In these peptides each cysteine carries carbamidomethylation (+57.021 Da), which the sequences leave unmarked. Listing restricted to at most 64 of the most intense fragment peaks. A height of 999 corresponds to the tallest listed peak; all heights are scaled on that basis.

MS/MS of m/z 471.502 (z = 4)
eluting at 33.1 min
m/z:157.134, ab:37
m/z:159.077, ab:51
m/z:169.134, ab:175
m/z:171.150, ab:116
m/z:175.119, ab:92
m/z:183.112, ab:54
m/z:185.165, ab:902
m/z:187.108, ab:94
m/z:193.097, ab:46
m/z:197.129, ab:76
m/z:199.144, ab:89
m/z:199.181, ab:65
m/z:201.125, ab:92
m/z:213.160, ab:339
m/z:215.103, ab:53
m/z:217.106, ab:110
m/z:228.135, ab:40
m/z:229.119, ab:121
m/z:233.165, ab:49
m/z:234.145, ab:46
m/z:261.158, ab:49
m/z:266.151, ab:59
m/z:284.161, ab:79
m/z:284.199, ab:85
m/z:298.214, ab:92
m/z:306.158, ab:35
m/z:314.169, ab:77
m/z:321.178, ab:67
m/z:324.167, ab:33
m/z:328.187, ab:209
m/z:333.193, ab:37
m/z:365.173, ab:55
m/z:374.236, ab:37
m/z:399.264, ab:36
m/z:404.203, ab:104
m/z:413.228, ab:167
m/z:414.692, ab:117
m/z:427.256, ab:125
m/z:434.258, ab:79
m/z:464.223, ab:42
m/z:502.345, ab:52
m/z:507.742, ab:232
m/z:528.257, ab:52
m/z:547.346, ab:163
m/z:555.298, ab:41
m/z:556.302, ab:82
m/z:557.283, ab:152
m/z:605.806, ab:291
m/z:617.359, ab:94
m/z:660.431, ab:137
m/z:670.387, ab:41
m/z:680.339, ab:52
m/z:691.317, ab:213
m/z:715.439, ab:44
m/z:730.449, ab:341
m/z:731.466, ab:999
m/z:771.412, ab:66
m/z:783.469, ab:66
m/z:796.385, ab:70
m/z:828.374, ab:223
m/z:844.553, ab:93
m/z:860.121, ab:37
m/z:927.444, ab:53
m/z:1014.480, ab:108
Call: LDVVVFPVSVHYDHTR, 0.99
Calculated mass: 1881.9737 Da
Bonds covered: 12 of 15
Order not fixed by the main ion series: L1-D2, V5-F6, H14-T15
Peaks accounted for: 175.12 (y(1) +R), 413.23 (y(3) +HT), 528.26 (y(4) +D), 691.32 (y(5) +Y), 828.37 (y(6) +H), 414.69 (y(6) 2+), 927.44 (y(7) +V), 464.22 (y(7) 2+), 1014.48 (y(8) +S), 507.74 (y(8) 2+), 557.28 (y(9) 2+ +V), 605.81 (y(10) 2+ +P), 404.20 (y(10) 3+), 229.12 (b(2) +LD), 328.19 (b(3) +V), 427.26 (b(4) +V), 201.13 (a(2)), 399.26 (a(4)), 266.15 (internal-PVS-H2O), 284.16 (internal-PVS), 298.21 (internal-VVV), 306.16 (internal-SVH-H2O), 314.17 (internal-DVV), 324.17 (internal-SVH)
Likely interfering peptide: VIALLLSSK (2+), giving 213.16 (b(2)), 234.15 (y(2)), 284.20 (b(3)), 321.18 (y(3)), 434.26 (y(4)), 547.35 (y(5)), 660.43 (y(6)), 731.47 (y(7)), 844.55 (y(8))

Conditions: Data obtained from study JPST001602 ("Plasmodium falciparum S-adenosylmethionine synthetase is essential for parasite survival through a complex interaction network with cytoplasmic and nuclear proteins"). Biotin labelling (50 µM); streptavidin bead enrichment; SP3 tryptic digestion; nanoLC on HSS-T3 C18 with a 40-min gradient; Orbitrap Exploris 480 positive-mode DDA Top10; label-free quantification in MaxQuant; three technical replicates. The sample: organism: Plasmodium falciparum; strain: NF54; extract: streptavidin pull-down of biotinylated proteins; method: nanoLC-MS/MS Orbitrap Exploris 480 DDA positive mode. For digestion, trypsin was used. These are HCD spectra.